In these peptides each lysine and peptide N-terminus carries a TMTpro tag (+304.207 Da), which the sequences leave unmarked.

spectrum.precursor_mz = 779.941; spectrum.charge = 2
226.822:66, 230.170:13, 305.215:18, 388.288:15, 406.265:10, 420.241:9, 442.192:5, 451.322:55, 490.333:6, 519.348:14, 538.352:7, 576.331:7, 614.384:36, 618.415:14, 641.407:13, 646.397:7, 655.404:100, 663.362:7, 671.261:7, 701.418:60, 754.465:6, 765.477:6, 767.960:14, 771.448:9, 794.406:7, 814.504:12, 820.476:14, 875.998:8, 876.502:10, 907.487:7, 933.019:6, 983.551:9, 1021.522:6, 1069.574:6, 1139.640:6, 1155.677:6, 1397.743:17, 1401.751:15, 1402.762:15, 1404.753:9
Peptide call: DGVSMLNSK
Match confidence: 99%
Close rivals: none
Monoisotopic mass: 1557.8682 Da | Matched intensity: 22% | Bond coverage: 7 of 8 | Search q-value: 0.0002 | Protein: Cell wall surface anchor family protein (Bd1712, Q6MMC4) | Residues: 70-78 | Taxon: Bdellovibrio bacteriovorus | Residues the ladder does not order: G2-V3
What each peak is:
226.822:66 <?>, 230.170:13 <?>, 305.215:18 <cleaved tag>, 388.288:15 <?>, 406.265:10 <?>, 420.241:9 <b1>, 442.192:5 <?>, 451.322:55 <y1>, 490.333:6 <?>, 519.348:14 <?>, 538.352:7 <y2>, 576.331:7 <b3>, 614.384:36 <?>, 618.415:14 <?>, 641.407:13 <?>, 646.397:7 <?>, 655.404:100 <?>, 663.362:7 <b4>, 671.261:7 <?>, 701.418:60 <?>, 754.465:6 <?>, 765.477:6 <y4>, 767.960:14 <?>, 771.448:9 <?>, 794.406:7 <b5>, 814.504:12 <?>, 820.476:14 <?>, 875.998:8 <?>, 876.502:10 <?>, 907.487:7 <b6>, 933.019:6 <?>, 983.551:9 <y6>, 1021.522:6 <b7>, 1069.574:6 <?>, 1139.640:6 <y8>, 1155.677:6 <?>, 1397.743:17 <?>, 1401.751:15 <?>, 1402.762:15 <?>, 1404.753:9 <?>

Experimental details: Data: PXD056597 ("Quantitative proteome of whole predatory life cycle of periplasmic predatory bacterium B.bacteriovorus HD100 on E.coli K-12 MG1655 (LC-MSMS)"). Species of origin: Bdellovibrio bacteriovorus HD100. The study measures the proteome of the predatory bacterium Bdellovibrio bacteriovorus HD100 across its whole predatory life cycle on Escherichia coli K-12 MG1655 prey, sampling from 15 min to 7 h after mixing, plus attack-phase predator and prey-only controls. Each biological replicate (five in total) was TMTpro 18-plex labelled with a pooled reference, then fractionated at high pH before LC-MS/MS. Sample conditions: strain: HD100 and K-12 MG1655; material: cell pellet; genotype: wild type; medium: Ca/HEPES buffer. For digestion, trypsin was used. Mass spectrometer used: Orbitrap Fusion Lumos.